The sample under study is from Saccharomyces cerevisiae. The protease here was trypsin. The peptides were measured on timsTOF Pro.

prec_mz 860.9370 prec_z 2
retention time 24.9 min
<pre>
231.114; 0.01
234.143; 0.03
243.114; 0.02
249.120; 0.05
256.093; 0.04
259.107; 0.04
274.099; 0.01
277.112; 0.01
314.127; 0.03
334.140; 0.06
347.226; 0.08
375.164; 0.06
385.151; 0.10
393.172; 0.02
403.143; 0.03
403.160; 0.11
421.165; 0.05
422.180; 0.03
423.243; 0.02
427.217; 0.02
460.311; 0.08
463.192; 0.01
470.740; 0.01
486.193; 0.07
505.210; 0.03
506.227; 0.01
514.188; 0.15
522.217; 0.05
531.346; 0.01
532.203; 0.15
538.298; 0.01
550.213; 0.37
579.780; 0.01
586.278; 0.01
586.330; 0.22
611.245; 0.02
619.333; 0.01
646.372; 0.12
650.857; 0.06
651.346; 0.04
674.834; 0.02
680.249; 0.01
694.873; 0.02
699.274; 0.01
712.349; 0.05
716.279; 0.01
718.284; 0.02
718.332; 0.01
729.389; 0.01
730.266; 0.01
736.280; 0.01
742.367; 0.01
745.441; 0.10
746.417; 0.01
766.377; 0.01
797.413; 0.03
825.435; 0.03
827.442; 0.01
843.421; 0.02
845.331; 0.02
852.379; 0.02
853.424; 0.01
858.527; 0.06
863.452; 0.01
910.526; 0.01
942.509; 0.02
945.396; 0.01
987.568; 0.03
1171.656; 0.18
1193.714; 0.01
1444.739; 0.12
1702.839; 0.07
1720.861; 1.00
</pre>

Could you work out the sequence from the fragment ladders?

Since the precursor at m/z 860.9370 has charge 2+, its neutral mass is 1719.859 Da.

y series from the C-terminal end, starting value H2O + H+ (19.018):
y2 234.143: +215.125 = a gap consistent with K + S
y3 347.226: +113.083 = L/I
y4 460.311: +113.085 = L/I
y5 531.346: +71.035 = A
y6 646.372: +115.026 = D
y7 745.441: +99.069 = V
y8 858.527: +113.086 = L/I
y9 987.568: +129.041 = E
y11 1171.656: +184.088 = a gap consistent with P + S
y? 1444.739: +273.083 = a gap of unknown composition
End of the y ladder to MH+: 276.13 = a gap consistent with E + F, or L/I + Y

b series, read from the N-terminus, starting from a proton (1.007):
b? 334.140: +333.133 = a gap consistent with F + W, or M(+15.99) + W
b? 421.165: +87.025 = S
b? 550.213: +129.048 = E

Between the cleavages of b 334.140 and y 1444.739, by the precursor mass: 57.01 = G

These singly charged ions give only part of the sequence: (276.13 Da)GSE(184.088 Da)ELVDALL(215.125 Da). L stands for leucine or isoleucine, which have the same mass.

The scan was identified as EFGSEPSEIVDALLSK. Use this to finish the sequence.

276.13 = EF (calculated 276.111)
184.088 = PS (calculated 184.085)
215.125 = SK (calculated 215.127)
Its calculated mass is 1719.857 Da, and the precursor gives 1719.859.

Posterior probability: 99%
Peak annotations: y2 = 234.143 | a2 = 249.120 | b2-H2O = 259.107 | b3 = 334.140 | y3 = 347.226 | a4 = 393.172 | b4-H2O = 403.160 | b4 = 421.165 | internal PSEI = 427.217 | y4 = 460.311 | a5 = 522.217 | y5 = 531.346 | b5-H2O = 532.203 | b5 = 550.213 | y11++ = 586.330 | y6 = 646.372 | y12++ = 650.857 | b7-H2O = 716.279 | y7 = 745.441 | b8-H2O = 845.331 | y8 = 858.527 | y9 = 987.568 | y11 = 1171.656 | y14 = 1444.739 | precursor = 1720.861